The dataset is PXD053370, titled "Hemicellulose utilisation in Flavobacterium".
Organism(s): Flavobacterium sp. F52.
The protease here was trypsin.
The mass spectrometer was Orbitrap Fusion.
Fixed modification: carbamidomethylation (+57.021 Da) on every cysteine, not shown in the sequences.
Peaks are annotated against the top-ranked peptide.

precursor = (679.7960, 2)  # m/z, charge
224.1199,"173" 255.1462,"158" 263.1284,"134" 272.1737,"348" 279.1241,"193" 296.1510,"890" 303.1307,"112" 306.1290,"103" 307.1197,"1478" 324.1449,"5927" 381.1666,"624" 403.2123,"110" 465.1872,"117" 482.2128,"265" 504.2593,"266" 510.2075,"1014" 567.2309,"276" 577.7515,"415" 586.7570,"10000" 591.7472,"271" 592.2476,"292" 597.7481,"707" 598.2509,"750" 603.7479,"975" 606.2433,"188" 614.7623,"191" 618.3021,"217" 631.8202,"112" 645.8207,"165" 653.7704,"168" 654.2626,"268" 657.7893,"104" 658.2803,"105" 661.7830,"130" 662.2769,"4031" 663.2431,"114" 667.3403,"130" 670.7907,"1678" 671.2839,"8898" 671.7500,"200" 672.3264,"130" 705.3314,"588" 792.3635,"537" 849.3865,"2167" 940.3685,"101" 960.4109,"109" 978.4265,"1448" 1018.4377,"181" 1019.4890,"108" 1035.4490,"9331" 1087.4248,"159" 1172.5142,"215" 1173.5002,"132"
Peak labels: 272.1737 -> y2, 403.2123 -> y3, 504.2593 -> y4, 618.3021 -> y5, 705.3314 -> y6, 792.3635 -> y7, 849.3865 -> y8, 978.4265 -> y9, 1035.4490 -> y10, 1172.5142 -> y11, 586.7570 -> y11^2+, 324.1449 -> b2, 381.1666 -> b3, 510.2075 -> b4, 567.2309 -> b5, 654.2626 -> b6, 1087.4248 -> b10, 255.1462 -> y2-NH3, 960.4109 -> y9-H2O, 577.7515 -> y11-H2O^2+, 296.1510 -> a2, 482.2128 -> a4, 670.7907 -> prec-H2O^2+, 671.2839 -> prec-NH3^2+, 303.1307 -> internal SNT
Plausible peptides:
#1 WHGEGSSNTMPR (very high, 99%)
Calculated monoisotopic mass: 1357.5833 Da | Precursor mass error: -4.3 ppm | Bonds covered: 10 of 11